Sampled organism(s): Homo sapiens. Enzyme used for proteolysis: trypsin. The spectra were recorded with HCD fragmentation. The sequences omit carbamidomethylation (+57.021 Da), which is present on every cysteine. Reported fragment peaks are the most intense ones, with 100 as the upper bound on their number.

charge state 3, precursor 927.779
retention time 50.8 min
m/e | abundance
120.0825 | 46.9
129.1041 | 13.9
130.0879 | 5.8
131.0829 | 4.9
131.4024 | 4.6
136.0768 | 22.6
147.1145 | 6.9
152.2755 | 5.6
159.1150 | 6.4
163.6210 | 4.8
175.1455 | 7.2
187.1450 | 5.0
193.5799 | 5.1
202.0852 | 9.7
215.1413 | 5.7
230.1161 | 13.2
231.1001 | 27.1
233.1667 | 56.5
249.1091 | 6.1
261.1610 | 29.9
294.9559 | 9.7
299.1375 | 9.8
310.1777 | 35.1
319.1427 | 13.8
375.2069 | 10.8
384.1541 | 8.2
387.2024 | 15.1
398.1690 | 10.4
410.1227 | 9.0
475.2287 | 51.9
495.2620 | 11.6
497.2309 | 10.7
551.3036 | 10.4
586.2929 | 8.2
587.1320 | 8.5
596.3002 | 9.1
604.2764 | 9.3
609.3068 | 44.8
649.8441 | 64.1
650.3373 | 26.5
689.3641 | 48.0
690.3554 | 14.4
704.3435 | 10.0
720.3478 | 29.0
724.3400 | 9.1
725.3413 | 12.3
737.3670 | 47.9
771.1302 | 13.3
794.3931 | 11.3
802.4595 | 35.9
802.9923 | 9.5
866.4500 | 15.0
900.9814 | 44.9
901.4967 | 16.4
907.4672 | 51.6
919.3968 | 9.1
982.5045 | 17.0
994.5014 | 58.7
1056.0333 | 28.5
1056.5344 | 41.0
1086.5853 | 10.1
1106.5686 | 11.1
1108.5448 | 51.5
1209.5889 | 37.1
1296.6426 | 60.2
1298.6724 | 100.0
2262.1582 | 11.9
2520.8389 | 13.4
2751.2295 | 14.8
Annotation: 1296.64 [y12], 994.50 [y9], 233.17 [a2], 907.47 [y8], 1108.54 [y10], 737.37 [y6], 120.08 [Imm-F], 609.31 [y5], 1209.59 [y11], 310.18 [y2], 261.16 [b2], 720.35 [y6-NH3], 136.08 [Imm-Y], 129.10 [y1-H2O], 319.14 [internal NGF], 230.12 [internal TQ], 725.34 [b6-NH3], 495.26 [y4], 375.21 [b3], 704.34 [y13-NH3^2], 202.09 [internal NS], 596.30 [y11-H2O^2], 724.34 [b6-H2O], 147.11 [y1], 130.09 [y1-NH3]
Best match: FINGFYLENSATQSTNSGIQNGQYK
Assignment confidence: 99%
Mods: none
Molecular formula: C122H181N33O42
Share of listed intensity explained: 47%
Backbone bonds with an ion: 12 of 24
Species: Homo sapiens
Order not shown by the fragments: F1-I2, G4-Q13, G18-I19, G22-Q23